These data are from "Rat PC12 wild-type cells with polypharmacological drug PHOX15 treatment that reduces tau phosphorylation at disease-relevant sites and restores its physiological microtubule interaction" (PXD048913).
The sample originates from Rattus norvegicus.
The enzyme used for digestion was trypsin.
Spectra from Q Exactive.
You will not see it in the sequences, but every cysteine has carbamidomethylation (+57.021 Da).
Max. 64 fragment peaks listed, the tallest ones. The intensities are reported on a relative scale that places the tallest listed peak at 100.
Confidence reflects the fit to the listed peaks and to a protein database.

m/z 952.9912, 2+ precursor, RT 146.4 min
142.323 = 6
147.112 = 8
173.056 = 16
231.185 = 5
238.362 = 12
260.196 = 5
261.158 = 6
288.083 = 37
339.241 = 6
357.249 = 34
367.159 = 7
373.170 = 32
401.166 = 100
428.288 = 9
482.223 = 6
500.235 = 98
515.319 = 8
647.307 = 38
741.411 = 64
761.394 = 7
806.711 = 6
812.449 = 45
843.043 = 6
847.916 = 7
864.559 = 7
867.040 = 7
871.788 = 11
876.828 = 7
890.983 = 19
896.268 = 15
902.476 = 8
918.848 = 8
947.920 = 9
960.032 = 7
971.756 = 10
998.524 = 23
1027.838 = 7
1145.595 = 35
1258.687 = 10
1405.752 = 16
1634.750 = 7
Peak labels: 147.112 = y1, 173.056 = b1, 260.196 = y2, 261.158 = int. FI, 288.083 = b2, 339.241 = y3-18, 357.249 = y3, 373.170 = a3, 401.166 = b3, 428.288 = y4, 482.223 = b4-18, 500.235 = b4, 515.319 = y5, 647.307 = b5, 741.411 = y7, 812.449 = y8, 998.524 = y9, 1145.595 = y10, 1258.687 = y11, 1405.752 = y12
Likeliest peptide: (carb)-EDLVFIFWAPESAPLK
Estimated probability: 0.90
Other contenders: n/a
Mods: carbamylation on the N-terminus | Theoretical neutral mass: 1903.9720 Da | Share of listed intensity explained: 77% | Bond coverage: 14 of 15